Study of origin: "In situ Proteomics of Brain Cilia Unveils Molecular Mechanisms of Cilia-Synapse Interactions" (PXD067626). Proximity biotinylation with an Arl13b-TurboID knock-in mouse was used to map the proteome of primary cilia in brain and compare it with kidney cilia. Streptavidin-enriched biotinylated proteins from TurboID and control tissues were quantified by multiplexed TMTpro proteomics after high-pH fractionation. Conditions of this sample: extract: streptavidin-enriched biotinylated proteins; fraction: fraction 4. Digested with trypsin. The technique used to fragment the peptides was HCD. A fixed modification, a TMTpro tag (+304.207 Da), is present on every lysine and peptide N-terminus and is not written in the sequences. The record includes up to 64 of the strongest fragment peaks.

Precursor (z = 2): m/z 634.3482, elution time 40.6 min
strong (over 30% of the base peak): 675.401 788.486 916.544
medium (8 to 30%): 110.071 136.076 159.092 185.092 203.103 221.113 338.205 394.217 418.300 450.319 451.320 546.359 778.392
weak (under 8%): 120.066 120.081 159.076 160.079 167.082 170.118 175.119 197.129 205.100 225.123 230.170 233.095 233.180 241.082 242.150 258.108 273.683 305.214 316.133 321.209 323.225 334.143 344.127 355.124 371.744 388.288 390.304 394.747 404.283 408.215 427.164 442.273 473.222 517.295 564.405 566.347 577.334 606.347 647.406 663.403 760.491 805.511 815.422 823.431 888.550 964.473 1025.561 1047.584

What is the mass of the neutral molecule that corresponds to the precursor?
First m/z − 1.00728, then × 2: 1266.682 Da.

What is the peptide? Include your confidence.
IQELQMTT - 99%

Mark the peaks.
  120.066 y1
  203.103 y2-H2O
  205.100 internal-MT-CO
  221.113 y2
  233.095 internal-MT
  242.150 internal-LQ
  258.108 internal-QE
  305.214 whole tag
  334.143 y3-H2O
  390.304 a1
  418.300 b1
  546.359 b2
  647.406 a3
  675.401 b3
  760.491 a4
  788.486 b4
  888.550 a5
  916.544 b5
  1047.584 b6

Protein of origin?
Threonine synthase-like 2 (Thnsl2, Q80W22), residues 173 to 180.

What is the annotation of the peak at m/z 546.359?
Ion b2 is the peak at m/z 546.359: the first 2 residues (IQ), charge 1+.